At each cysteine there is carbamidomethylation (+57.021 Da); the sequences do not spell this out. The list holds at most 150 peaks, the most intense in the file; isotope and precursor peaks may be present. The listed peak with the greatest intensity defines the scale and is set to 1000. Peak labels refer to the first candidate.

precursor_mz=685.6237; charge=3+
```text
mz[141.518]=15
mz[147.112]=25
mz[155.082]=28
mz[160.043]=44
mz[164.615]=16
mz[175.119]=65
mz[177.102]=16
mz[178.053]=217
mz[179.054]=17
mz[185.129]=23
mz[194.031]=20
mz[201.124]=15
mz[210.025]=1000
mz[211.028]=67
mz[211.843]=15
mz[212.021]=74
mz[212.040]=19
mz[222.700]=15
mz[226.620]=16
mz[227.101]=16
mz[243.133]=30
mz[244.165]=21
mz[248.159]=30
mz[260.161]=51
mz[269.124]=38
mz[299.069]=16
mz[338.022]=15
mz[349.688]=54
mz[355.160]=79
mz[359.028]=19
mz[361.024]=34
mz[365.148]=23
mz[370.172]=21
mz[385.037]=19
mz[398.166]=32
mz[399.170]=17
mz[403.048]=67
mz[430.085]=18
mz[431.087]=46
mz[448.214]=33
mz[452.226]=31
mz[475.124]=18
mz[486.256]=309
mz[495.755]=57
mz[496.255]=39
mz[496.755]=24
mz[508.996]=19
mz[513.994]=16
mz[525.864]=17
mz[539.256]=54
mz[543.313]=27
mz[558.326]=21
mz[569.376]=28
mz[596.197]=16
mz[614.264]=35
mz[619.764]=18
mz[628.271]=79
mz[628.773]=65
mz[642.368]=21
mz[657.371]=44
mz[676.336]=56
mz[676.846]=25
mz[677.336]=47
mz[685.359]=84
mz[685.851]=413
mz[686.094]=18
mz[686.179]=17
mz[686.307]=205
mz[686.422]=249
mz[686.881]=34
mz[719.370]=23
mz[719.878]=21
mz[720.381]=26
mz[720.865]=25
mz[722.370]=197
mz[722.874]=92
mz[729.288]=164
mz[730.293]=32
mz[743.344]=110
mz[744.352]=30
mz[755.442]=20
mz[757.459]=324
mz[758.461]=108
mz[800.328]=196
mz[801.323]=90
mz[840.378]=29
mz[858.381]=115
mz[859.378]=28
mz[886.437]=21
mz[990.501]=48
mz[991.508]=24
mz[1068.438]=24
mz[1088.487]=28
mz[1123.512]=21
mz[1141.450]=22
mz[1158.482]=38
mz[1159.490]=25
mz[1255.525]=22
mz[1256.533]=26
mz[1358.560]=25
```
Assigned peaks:
175.119,y1 +R
452.226,y4 +GGY
226.620,y4++
539.256,y5 +S
743.344,y7 +GF
858.381,y8 +N(deam)
1158.482,y11 +GNE
1255.525,y12 +P
628.271,y12++
614.264,b5
729.288,b6 +D
365.148,b6++
800.328,b7 +A
1068.438,b10 +PGN
1141.450,y11-NH3
619.764,y12-NH3++
269.124,PGN internal
398.166,NDAP internal
399.170,NDAP internal isotope
628.773,y12++ isotope
730.293,b6 isotope
744.352,y7 isotope
859.378,y8 isotope
1159.490,y11 isotope
1256.533,y12 isotope
Likeliest peptide: DNRNNDAPGNEN(deam)GFSGGYR
Estimated confidence: 0.99
Mods: deamidation on N12; Molecular formula: C82H119N29O34; Calculated mass: 2053.8474 Da; Intensity explained: 20%; Cleavages seen: 10 of 18; From protein: RGG repeats nuclear RNA binding protein C (RGGC, Q9LVT8); Residues whose order the peaks leave open: D1-N5, G9-N10, G13-F14, G16-Y18

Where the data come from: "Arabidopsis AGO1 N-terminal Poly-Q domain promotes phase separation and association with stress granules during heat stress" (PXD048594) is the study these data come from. Organism: Arabidopsis thaliana. Enzyme: trypsin. Spectra were acquired on Q Exactive Plus.